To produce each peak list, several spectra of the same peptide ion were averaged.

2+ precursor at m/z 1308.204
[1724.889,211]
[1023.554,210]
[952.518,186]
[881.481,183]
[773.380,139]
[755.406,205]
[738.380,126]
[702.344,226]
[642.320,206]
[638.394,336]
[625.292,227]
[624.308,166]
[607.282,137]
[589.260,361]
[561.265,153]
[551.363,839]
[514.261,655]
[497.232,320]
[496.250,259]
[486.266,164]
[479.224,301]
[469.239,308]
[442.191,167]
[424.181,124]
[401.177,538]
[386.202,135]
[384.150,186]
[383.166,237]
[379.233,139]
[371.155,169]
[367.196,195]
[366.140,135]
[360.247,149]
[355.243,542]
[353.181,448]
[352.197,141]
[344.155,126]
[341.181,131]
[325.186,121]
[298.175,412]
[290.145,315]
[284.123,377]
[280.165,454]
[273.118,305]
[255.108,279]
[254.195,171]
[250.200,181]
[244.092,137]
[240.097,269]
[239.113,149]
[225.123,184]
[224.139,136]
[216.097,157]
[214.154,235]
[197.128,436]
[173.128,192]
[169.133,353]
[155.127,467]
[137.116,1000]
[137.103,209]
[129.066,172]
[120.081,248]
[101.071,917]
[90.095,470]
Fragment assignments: 155.13: y(1) +K(+8); 254.20: y(2) +V; 355.24: y(3) +T; 551.36: y(5) +PV; 638.39: y(6) +S; 881.48: y(8) +NE; 952.52: y(9) +A; 1023.55: y(10) +A; 1724.89: y(17); 273.12: b(3) +GSQ; 401.18: b(4) +Q; 514.26: b(5) +L; 642.32: b(6) +Q; 755.41: b(7) +L; 137.12: y(1)-18; 255.11: b(3)-18; 383.17: b(4)-18; 384.15: b(4)-17; 496.25: b(5)-18; 497.23: b(5)-17; 624.31: b(6)-18; 625.29: b(6)-17; 738.38: b(7)-17; 486.27: a(5); 280.17: int(PVT-18); 284.12: int(PGE); 298.18: int(PVT); 344.16: int(SQQ); 371.16: int(PGES); 442.19: int(PGESA); 589.26: int(PGESAF); 101.07: Imm-Q; 120.08: Imm-F
Peptide call: GSQQLQLK(+8)PGESAFIAANESPVTVK(+8), probability 0.99
Modifications: a heavy SILAC label on K8 and a heavy SILAC label on K25; Monoisotopic mass: 2614.3937 Da; Explained intensity: 63%; Cleavages seen: 14 of 24; Taxon: Escherichia coli; Order taken from the database: G1-Q3, P9-I15, N18-E19, P21-V22

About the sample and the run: Sample organism: Escherichia coli. The spectra were recorded with HCD fragmentation.